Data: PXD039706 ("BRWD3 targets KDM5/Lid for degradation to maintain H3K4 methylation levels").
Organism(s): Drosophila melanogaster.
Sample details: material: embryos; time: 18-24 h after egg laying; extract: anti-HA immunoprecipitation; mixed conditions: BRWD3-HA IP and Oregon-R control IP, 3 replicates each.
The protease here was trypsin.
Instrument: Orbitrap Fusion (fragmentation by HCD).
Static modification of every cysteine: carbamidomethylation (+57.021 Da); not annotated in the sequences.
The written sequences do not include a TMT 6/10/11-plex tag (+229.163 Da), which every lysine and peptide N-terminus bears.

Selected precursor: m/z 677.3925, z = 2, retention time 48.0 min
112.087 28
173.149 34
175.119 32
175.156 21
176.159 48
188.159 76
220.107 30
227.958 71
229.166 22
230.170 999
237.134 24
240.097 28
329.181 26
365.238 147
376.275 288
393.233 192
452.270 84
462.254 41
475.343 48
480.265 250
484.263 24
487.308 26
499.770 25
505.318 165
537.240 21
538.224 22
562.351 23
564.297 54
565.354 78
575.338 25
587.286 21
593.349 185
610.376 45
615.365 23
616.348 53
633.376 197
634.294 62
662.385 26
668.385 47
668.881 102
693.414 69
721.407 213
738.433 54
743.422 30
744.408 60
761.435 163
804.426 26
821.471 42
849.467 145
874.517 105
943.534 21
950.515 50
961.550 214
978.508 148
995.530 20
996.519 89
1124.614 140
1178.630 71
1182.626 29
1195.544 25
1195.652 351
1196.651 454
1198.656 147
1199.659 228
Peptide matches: {"YSLQQEK": 0.99}
Mass error: -0.1 ppm; Explained intensity: 63%; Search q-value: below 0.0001; Protein match: GDP-fucose protein O-fucosyltransferase 1 (O-fut1, Q9V6X7); Residues: 127-133; Order not fixed by the main ion series: none
Peaks accounted for:
112.087 28 unknown
173.149 34 unknown
175.119 32 unknown
175.156 21 unknown
176.159 48 unknown
188.159 76 unknown
220.107 30 unknown
227.958 71 unknown
229.166 22 unknown
230.170 999 cleaved tag
237.134 24 unknown
240.097 28 unknown
329.181 26 int(SLQ)
365.238 147 a1
376.275 288 y1
393.233 192 b1
452.270 84 a2
462.254 41 b2-H2O
475.343 48 unknown
480.265 250 b2
484.263 24 unknown
487.308 26 y2-H2O
499.770 25 unknown
505.318 165 y2
537.240 21 unknown
538.224 22 unknown
562.351 23 unknown
564.297 54 unknown
565.354 78 a3
575.338 25 b3-H2O
587.286 21 unknown
593.349 185 b3
610.376 45 unknown
615.365 23 y3-H2O
616.348 53 y3-NH3
633.376 197 y3
634.294 62 unknown
662.385 26 unknown
668.385 47 precursor-H2O^2+
668.881 102 precursor-NH3^2+
693.414 69 a4
721.407 213 b4
738.433 54 unknown
743.422 30 y4-H2O
744.408 60 y4-NH3
761.435 163 y4
804.426 26 unknown
821.471 42 a5
849.467 145 b5
874.517 105 y5
943.534 21 y6-H2O
950.515 50 a6
961.550 214 y6
978.508 148 b6
995.530 20 unknown
996.519 89 unknown
1124.614 140 unknown
1178.630 71 unknown
1182.626 29 unknown
1195.544 25 unknown
1195.652 351 unknown
1196.651 454 unknown
1198.656 147 unknown
1199.659 228 unknown